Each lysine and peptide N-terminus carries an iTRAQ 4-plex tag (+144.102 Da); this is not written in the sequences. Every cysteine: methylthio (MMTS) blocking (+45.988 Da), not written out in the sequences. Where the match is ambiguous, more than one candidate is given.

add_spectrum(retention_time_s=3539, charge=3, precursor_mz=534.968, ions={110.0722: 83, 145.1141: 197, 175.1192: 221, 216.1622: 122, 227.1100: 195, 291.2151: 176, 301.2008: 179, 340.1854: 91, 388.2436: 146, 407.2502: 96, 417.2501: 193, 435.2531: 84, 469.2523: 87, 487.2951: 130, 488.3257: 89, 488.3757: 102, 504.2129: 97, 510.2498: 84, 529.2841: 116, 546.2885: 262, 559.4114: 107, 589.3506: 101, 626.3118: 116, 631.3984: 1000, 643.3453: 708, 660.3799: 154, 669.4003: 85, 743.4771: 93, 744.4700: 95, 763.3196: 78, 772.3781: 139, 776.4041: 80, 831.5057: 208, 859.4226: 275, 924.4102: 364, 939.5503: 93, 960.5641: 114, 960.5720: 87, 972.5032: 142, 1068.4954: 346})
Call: VKDISEPELER (prob. 99%)
Calculated monoisotopic mass: 1601.8868 Da
Intensity explained: 53%
Precursor neutral mass: 1601.882 Da
Order not fixed by the main ion series: V1-D3, L9-E10
Peak labels: 631.3984: b3 | 643.3453: y5 | 859.4226: y7 | 546.2885: y4 | 175.1192: y1 | 831.5057: b5 | 417.2501: y3 | 972.5032: y8 | 772.3781: y6 | 529.2841: precursor-NH3^3 | 626.3118: y5-NH3 | 960.5641: b6 | 488.3757: a2 | 407.2502: b5-H2O^2 | 340.1854: int. PEL

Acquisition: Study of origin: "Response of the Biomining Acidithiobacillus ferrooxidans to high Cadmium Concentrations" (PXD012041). The origin of the sample is Acidithiobacillus ferrooxidans ATCC 53993. Recorded for this sample: strain: ATCC 53993; material: cells; itraq mix: control (114), adapted to 100 mM CdSO4 (115), 60 min shock in 75 mM CdSO4 (116). The digesting enzyme was trypsin. Spectra were acquired on TripleTOF 5600.